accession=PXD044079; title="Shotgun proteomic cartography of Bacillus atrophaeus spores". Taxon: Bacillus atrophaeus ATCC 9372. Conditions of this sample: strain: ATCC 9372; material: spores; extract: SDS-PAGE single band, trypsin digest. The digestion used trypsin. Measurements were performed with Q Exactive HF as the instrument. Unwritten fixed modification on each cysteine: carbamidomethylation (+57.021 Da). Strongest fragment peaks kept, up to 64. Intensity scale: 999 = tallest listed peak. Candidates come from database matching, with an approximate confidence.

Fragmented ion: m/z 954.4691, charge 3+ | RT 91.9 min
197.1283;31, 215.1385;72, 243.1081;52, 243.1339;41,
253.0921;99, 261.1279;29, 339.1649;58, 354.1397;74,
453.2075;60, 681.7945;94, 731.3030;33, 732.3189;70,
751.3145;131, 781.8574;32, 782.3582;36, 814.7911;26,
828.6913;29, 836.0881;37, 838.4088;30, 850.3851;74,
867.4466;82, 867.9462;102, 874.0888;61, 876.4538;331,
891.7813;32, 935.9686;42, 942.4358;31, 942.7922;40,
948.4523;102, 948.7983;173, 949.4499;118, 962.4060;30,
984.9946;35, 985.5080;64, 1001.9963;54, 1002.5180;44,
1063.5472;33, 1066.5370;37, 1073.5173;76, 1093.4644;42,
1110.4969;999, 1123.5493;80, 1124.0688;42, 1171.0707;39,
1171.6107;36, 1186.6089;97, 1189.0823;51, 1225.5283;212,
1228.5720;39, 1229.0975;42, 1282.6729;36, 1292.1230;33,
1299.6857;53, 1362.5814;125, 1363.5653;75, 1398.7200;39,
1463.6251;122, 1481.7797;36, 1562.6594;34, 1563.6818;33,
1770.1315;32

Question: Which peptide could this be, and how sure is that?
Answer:
* ELNQMDKTIIIVTHDPYVSNQCSR (99%)

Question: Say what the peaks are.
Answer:
215.1385 → a2
243.1081 → internal NQ
243.1339 → b2
253.0921 → internal HD
339.1649 → b3-H2O
354.1397 → internal THD
453.2075 → internal VTHD
681.7945 → y11^2+
731.3030 → b6
732.3189 → y12^2+
751.3145 → y6
781.8574 → y13^2+
782.3582 → y13^2+ 13C
838.4088 → y14^2+
850.3851 → y7
867.4466 → b15-H2O^2+
867.9462 → b15-NH3^2+
876.4538 → b15^2+
942.4358 → b8-H2O
948.4523 → p-H2O^3+
948.7983 → p-NH3^3+
1001.9963 → y17^2+
1073.5173 → b9
1093.4644 → y9-NH3
1110.4969 → y9
1123.5493 → y19^2+
1186.6089 → b10
1189.0823 → y20^2+
1225.5283 → y10
1282.6729 → b11-NH3
1292.1230 → b22-NH3^2+
1299.6857 → b11
1362.5814 → y11
1463.6251 → y12
1481.7797 → b13-H2O

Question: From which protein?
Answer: ABC transporter domain-containing protein (BATR1942_20275, A0ABM5M4A2), residues 186 to 209.

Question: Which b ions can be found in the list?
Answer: b2, b6, b9, b10, b11 and b15.